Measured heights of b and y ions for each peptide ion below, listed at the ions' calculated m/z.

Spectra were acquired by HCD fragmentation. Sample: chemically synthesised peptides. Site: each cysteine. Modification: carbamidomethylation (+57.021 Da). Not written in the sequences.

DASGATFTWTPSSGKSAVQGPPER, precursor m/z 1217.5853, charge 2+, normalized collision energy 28
175.119 7 y1
402.162 11 b5
498.267 16 y4
503.210 10 b6
555.289 19 y5
650.278 8 b7
683.347 15 y6
698.863 19 y14++
751.326 19 b8
782.416 13 y7
842.426 9 y16++
853.453 6 y8
892.950 29 y17++
937.405 5 b9
940.485 20 y9
966.484 18 y18++
1017.008 25 y19++
1038.453 13 b10
1068.580 7 y10
1081.037 13 y21++
1124.553 13 y22++
1125.601 8 y11
1160.072 44 y23++
1212.633 6 y12
1396.718 100 y14
1497.766 20 y15

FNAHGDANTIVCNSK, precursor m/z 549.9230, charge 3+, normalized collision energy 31
147.113 7 y1
234.145 10 y2
262.119 9 b2
304.147 4 y5++
333.156 2 b3
348.188 19 y3
414.175 3 b8++
464.699 7 b9++
470.215 8 b4
508.218 58 y4
527.236 3 b5
607.287 100 y5
642.263 8 b6
713.300 13 b7
720.371 19 y6
821.419 7 y7
827.343 28 b8
928.391 27 b9
1041.475 3 b10

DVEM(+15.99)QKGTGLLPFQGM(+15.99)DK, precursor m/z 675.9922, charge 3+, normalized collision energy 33
147.113 6 y1
215.103 13 b2
262.140 5 y2
344.145 7 b3
409.175 5 y3
419.692 53 y7++
466.197 22 y4
481.716 3 b9++
491.181 9 b4
594.255 20 y5
619.239 6 b5
704.369 4 y13++
741.324 26 y6
747.334 4 b6
838.376 100 y7
905.403 3 b8
951.460 7 y8
962.425 24 b9
1075.509 20 b10
1188.593 3 b11

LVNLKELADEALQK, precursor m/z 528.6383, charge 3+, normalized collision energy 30
147.113 9 y1
213.160 55 b2
275.171 14 y2
349.216 1 b6++
352.185 1 y6++
387.703 2 y7++
388.255 12 y3
405.758 1 b7++
459.293 18 y4
568.382 3 b5
572.814 3 y10++
588.335 21 y5
629.356 7 y11++
686.378 100 y12++
697.424 11 b6
703.362 52 y6
735.912 13 y13++
774.399 54 y7
810.508 5 b7
881.545 2 b8
887.483 21 y8
1016.526 36 y9
1196.652 1 b11

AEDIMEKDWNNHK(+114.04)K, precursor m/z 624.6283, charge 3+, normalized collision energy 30
147.113 9 y1
201.087 51 b2
263.658 3 y3++
316.114 64 b3
389.251 16 y2
429.198 7 b4
470.741 7 y6++
526.310 10 y3
528.255 6 y7++
592.302 26 y8++
640.353 7 y4
656.823 35 y9++
722.344 89 y10++
754.395 11 y5
778.886 42 y11++
836.399 100 y12++
900.920 16 y13++
932.403 8 b8
940.475 13 y6
1055.502 17 y7
1183.597 4 y8

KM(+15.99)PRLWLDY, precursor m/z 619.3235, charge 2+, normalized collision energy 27
182.081 17 y1
276.138 18 b2
297.108 20 y2
410.192 3 y3
414.731 5 b6++
471.273 22 b7++
528.787 62 b8++
529.292 24 b4
555.276 2 y8++
642.376 4 b5
828.455 10 b6
865.457 1 y6
941.539 15 b7
962.509 100 y7
1056.566 9 b8
1109.545 24 y8

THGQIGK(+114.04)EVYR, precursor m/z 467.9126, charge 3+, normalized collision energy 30
175.119 16 y1
212.601 1 b4++
239.114 40 b2
296.135 6 b3
338.182 33 y2
404.719 16 y5++
418.722 5 b7++
424.194 34 b4
433.230 10 y6++
437.251 47 y3
483.244 3 b8++
489.772 5 y7++
537.278 20 b5
553.801 8 y8++
566.293 100 y4
582.312 6 y9++
594.299 17 b6
650.841 3 y10++
808.431 13 y5
836.437 1 b7
865.453 21 y6
978.537 4 y7

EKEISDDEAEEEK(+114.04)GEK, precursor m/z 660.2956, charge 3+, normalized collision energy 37
147.113 32 y1
258.145 35 b2
276.155 9 y2
333.177 79 y3
387.187 47 b3
409.182 4 b7++
473.704 2 b8++
500.271 14 b4
517.243 3 y8++
575.315 79 y4
587.304 4 b5
702.330 12 b6
704.357 64 y5
817.357 38 b7
833.400 100 y6
946.400 24 b8
962.443 82 y7
1017.437 13 b9
1033.480 52 y8
1146.480 4 b10
1162.522 7 y9
1275.522 1 b11
1277.549 4 y10
1392.576 4 y11
1404.565 2 b12
1479.608 8 y12